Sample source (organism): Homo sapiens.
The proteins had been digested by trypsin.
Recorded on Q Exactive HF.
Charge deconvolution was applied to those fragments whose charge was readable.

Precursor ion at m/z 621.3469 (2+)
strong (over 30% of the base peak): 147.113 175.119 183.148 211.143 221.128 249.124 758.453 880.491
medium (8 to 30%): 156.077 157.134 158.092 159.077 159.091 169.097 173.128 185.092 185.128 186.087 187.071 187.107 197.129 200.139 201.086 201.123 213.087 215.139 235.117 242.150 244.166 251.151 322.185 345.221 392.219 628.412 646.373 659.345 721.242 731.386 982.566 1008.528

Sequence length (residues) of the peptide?
It has 11 residues.

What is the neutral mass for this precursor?
Applying (m/z − 1.00728) × 2 yields 1240.679 Da.

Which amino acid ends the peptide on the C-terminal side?
Lysine, K.

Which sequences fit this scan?
TFIPHLESLGK - 99%

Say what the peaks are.
ion	m/z
y1	147.113
y2-NH3	187.107
a2	221.128
b2	249.124
y7++	392.219
y6	646.373
y8	880.491